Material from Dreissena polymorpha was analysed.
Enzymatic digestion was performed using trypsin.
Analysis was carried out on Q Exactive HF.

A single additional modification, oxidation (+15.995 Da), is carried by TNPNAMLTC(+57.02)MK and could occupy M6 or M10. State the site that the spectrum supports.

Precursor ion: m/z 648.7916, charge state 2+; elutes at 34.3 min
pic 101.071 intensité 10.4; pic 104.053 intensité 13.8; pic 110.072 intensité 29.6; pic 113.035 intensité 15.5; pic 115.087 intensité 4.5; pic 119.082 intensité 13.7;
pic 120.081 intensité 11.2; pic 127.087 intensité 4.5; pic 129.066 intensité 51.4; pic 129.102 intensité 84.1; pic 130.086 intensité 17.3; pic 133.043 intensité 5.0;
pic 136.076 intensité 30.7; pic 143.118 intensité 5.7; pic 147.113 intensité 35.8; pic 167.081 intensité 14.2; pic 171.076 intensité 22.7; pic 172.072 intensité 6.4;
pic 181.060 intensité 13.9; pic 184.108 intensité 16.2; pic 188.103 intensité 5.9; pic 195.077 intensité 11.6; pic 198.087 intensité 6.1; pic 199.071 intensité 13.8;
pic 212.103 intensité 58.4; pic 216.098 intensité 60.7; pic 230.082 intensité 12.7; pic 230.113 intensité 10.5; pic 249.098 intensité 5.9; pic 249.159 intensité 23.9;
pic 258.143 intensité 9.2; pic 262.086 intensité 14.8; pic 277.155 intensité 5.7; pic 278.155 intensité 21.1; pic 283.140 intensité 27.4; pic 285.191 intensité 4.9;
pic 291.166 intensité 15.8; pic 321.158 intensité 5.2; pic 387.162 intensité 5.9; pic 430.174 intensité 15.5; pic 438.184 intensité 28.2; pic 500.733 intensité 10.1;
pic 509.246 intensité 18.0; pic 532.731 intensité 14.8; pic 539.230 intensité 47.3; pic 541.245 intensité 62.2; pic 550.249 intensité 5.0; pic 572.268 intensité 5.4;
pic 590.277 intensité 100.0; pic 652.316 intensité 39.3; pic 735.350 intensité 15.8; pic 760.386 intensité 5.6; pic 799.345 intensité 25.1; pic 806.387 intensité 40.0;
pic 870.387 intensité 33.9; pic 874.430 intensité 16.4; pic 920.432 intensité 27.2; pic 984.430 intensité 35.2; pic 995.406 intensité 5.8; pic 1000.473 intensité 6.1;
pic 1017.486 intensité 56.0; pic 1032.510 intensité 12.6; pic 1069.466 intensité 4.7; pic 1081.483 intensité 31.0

With the modification at M6, the peptide reads TNPNAM(+15.99)LTC(+57.02)MK. Fits M6, not M10: y3 at 438.184, y4 at 539.230 and y5 at 652.316.

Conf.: 99%
What each peak is:
104.053  imm. M
129.102  y1-18
130.086  y1-17
133.043  imm. C(cam)
147.113  y1
188.103  a2
198.087  b2-18
199.071  b2-17
216.098  b2
278.155  y2
283.140  internal PNA
430.174  internal PNAM(+15.99)
438.184  y3
509.246  y9-64^2
532.731  y9-17^2
539.230  y4
541.245  y9^2
652.316  y5
735.350  y6-64
799.345  y6
806.387  y7-64
870.387  y7
920.432  y8-64
984.430  y8
1017.486  y9-64
1081.483  y9